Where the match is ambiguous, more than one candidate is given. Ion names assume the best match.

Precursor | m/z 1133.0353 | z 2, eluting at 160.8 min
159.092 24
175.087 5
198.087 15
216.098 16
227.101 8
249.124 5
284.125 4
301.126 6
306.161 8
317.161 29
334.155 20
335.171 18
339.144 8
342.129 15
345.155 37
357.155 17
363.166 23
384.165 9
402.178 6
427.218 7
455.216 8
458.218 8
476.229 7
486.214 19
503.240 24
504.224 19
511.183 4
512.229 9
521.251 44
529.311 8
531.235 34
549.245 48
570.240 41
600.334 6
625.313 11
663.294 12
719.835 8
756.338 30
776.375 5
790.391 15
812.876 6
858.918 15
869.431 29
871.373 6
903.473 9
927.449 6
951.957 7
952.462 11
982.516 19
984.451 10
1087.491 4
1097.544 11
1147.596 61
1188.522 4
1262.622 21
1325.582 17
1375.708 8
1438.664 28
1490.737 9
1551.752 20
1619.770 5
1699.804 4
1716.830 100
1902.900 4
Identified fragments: 159.092: Imm-W, 198.087: b(3)-H2O, 216.098: b(3), 227.101: int(PE), 249.124: int(TF), 306.161: int(FW-CO), 334.155: int(FW), 335.171: a(4), 342.129: int(PED), 345.155: b(4)-H2O, 363.166: b(4), 455.216: int(PEDI), 512.229: int(LC(cam)TH), 521.251: a(5), 529.311: y(4), 531.235: b(5)-H2O, 549.245: b(5), 570.240: int(PEDID), 790.391: y(6), 858.918: y(14)++, 903.473: y(7), 951.957: y(15)++, 952.462: y(15)++ isotope, 1147.596: y(9), 1262.622: y(10), 1375.708: y(11), 1490.737: y(12), 1619.770: y(13), 1716.830: y(14), 1902.900: y(15)
Best candidate: GGTFWPEDIDPFLC(cam)THILF
Match confidence: 99%
PTMs: carbamidomethylation on C14
Formula: C108H149N23O29S
Precursor error: -2.3 ppm
Intensity explained: 61%
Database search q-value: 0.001
Termini: one end was not made by the enzyme

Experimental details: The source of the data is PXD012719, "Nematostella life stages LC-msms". Sample species: Nematostella vectensis. Peptides were generated by digestion with trypsin. Acquired on Q Exactive with HCD.